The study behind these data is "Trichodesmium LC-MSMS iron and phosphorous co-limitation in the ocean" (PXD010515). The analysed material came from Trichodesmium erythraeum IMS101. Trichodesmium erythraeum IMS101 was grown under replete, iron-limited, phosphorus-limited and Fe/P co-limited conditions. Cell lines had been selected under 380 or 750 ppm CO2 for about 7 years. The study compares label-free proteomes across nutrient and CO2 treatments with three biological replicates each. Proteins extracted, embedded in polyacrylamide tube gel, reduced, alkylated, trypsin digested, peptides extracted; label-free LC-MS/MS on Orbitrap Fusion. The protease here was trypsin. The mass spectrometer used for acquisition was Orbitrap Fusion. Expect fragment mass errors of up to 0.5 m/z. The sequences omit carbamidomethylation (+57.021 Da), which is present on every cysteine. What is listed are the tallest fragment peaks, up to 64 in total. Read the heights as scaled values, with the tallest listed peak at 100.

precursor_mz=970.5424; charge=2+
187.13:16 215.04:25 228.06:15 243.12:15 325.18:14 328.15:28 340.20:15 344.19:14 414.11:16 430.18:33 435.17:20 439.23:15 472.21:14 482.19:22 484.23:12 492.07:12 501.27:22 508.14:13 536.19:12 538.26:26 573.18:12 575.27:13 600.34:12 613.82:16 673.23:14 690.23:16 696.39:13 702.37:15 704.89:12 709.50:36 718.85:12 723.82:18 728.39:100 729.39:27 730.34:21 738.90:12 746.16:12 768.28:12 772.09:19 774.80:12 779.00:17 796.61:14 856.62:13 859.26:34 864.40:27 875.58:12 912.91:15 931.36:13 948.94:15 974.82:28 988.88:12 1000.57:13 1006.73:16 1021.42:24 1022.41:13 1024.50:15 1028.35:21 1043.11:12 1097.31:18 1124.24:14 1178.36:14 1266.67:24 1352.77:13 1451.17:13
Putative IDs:
* TIILM[+15.9949]SPVQNVPIELEK | 0.90
PTMs: oxidation on M5; Elemental formula: C87H150N20O27S; Calculated mass: 1939.0700 Da; Precursor error: +0.1 ppm; Protein: Uncharacterized AAA domain-containing protein ycf46 (Tery_1047, Q117A5); Residues: 119-135; Taxon: Trichodesmium erythraeum
Annotation:
728.39: y6
1352.77: y12
215.04: b2
328.15: b3
501.27: y4-NH3
187.13: a2
729.39: y6 M+1